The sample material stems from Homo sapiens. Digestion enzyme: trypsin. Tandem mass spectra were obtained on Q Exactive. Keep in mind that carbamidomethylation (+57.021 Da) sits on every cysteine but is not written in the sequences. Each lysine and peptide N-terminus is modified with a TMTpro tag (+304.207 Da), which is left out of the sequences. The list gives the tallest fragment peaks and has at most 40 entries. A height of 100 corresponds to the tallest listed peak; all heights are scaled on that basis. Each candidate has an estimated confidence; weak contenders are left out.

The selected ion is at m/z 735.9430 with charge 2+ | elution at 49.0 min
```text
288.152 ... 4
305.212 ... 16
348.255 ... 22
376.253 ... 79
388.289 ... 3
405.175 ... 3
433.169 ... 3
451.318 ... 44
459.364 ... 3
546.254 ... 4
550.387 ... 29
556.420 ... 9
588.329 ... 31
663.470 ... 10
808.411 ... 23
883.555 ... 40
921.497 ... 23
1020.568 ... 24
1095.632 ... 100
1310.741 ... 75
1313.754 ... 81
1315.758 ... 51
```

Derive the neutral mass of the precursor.
That works out to 1469.871 Da: (m/z − 1.00728) × 2.

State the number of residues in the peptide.
8 residues long.

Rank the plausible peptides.
APDGYIVK
Confidence: 99%
Lower-ranked matches: n/a

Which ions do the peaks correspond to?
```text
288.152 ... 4 [?]
305.212 ... 16 [whole tag]
348.255 ... 22 [a1]
376.253 ... 79 [b1]
388.289 ... 3 [?]
405.175 ... 3 [?]
433.169 ... 3 [internal-PDGY]
451.318 ... 44 [y1]
459.364 ... 3 [?]
546.254 ... 4 [internal-PDGYI]
550.387 ... 29 [y2]
556.420 ... 9 [?]
588.329 ... 31 [b3]
663.470 ... 10 [y3]
808.411 ... 23 [b5]
883.555 ... 40 [y5]
921.497 ... 23 [b6]
1020.568 ... 24 [b7]
1095.632 ... 100 [y7]
1310.741 ... 75 [?]
1313.754 ... 81 [?]
1315.758 ... 51 [?]
```